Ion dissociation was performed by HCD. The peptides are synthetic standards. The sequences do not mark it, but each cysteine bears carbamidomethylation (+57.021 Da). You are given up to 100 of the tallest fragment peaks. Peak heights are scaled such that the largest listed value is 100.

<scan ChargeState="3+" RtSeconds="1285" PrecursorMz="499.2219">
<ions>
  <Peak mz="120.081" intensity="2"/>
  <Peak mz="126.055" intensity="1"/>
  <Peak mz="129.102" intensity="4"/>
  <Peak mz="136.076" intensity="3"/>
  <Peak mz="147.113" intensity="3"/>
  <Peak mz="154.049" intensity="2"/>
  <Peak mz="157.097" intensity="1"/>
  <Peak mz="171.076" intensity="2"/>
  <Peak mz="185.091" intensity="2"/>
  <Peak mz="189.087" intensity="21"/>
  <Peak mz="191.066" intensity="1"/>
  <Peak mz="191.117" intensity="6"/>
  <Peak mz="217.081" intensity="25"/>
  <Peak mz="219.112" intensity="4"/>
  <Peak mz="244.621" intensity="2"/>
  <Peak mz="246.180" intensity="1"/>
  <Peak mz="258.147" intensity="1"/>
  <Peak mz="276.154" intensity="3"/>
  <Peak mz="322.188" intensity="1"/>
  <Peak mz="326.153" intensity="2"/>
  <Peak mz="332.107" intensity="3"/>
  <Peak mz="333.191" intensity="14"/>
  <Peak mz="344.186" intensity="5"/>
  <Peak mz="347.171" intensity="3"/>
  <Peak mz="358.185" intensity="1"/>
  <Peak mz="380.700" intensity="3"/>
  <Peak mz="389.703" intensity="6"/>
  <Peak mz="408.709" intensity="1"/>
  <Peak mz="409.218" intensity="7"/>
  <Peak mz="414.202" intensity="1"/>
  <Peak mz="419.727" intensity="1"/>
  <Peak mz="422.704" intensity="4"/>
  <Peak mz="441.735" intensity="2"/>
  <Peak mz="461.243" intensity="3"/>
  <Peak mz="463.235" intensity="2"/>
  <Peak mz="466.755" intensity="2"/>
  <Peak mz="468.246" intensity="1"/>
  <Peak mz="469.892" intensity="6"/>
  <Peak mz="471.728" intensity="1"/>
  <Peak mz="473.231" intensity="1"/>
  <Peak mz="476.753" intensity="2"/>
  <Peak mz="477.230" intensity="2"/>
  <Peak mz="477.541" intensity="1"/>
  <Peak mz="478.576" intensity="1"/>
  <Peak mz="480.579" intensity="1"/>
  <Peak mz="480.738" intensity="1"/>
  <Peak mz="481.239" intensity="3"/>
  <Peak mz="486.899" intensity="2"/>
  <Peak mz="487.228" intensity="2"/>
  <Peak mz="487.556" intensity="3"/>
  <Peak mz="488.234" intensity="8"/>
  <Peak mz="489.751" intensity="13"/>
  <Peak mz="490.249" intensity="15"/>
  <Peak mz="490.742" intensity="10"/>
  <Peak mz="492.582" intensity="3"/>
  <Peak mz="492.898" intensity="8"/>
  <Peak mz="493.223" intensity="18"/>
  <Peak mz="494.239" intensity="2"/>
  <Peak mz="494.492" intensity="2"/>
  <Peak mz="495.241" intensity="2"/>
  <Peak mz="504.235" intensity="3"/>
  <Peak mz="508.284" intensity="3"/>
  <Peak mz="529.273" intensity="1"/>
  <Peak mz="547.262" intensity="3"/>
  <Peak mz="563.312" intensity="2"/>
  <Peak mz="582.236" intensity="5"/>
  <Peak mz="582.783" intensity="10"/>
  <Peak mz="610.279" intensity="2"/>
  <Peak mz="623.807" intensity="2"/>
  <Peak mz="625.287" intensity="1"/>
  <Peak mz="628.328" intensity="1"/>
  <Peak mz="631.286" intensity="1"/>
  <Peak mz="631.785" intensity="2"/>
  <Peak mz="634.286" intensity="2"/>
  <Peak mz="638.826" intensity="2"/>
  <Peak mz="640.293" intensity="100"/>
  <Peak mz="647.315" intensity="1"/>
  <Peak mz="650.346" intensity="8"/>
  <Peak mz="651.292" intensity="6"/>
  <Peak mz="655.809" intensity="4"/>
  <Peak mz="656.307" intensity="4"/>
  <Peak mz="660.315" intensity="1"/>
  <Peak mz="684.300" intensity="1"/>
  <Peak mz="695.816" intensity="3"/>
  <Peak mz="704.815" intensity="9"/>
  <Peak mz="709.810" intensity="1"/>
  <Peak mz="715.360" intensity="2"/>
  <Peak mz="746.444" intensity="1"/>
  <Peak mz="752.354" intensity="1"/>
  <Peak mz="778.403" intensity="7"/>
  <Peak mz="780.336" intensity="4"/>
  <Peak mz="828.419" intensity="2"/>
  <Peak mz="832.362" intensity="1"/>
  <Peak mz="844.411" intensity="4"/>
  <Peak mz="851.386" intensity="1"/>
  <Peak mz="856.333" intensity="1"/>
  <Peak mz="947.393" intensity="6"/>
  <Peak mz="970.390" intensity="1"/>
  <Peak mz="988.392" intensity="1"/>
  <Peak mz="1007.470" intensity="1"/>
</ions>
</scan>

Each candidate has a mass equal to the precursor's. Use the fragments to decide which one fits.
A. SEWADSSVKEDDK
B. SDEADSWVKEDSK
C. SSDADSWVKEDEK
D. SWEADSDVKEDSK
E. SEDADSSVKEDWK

The answer is SEDADSSVKEDWK, option E. How many b and y ions does each candidate match? 6 for A, 6 for B, 3 for C, 3 for D and 10 for E.

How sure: very high, 99%
Peak annotations: y11^2 640.29; b2 217.08; a2 189.09; prec-H2O^3 493.22; y8^2 M+1 490.25; y2 333.19; y8^2 489.75; y10^2 582.78; y12^2 704.82; b11^2 582.24; y1-H2O 129.10; b3 332.11; y9^2 547.26; y1 147.11; y8-NH3^2 481.24; y12-H2O^2 695.82; y11-NH3^2 631.79; y11-H2O^2 631.29; y8-H2O^2 480.74; int(KE) 258.15